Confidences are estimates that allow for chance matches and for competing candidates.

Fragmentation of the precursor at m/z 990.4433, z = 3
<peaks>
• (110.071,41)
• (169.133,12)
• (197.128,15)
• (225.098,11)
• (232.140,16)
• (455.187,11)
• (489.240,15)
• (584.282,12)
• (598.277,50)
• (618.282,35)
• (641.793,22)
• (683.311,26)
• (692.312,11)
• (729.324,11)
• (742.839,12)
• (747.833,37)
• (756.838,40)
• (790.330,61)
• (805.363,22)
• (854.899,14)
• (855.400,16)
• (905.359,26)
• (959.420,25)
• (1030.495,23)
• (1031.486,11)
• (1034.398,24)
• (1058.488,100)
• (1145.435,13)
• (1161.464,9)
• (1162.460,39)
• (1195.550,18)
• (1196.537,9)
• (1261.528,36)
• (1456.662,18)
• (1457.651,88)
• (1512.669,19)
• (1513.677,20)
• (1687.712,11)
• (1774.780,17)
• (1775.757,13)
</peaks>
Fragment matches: b9 = 1058.488, y14 = 1457.651, y8 = 790.330, b10^2 = 598.277, imm H = 110.071, b13^2 = 756.838, y11 = 1162.460, b13-H2O^2 = 747.833, y12 = 1261.528, y6 = 618.282, y9 = 905.359, b12-H2O^2 = 683.311, b8 = 959.420, y10 = 1034.398, a9 = 1030.495, b14^2 = 805.363, b11^2 = 641.793, b13 13C = 1513.677, b13 = 1512.669, b10 = 1195.550, y17 = 1774.780, y2 = 232.140, b15^2 13C = 855.400, int. PV = 197.128, y5 = 489.240, b15^2 = 854.899, y11-NH3 = 1145.435, int. PV-CO = 169.133, b12^2 = 692.312, int. HSTE = 455.187, int. HS = 225.098, y14^2 = 729.324
Possible identities:
* FPDREENAVHSTEPVVQEN(+0.98)GDEAGEGR [99%]
Formula: C122H185N37O50
Mass error: +0.3 ppm
Matched intensity: 90%
Backbone bonds with an ion: 15 of 26
Protein: Vigilin (HDLBP, Q00341)
Residues: 909-935
Organism: Homo sapiens

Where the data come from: In terms of species, the sample is from Homo sapiens. Recorded for this sample: clinical group: histologically normal; time: adult; material: testis; extract: basic reversed-phase peptide fractionation; method: basic reversed-phase fractionation, LTQ Orbitrap Elite; fraction: 13. Digestion enzyme: trypsin. Fragmentation was done with HCD.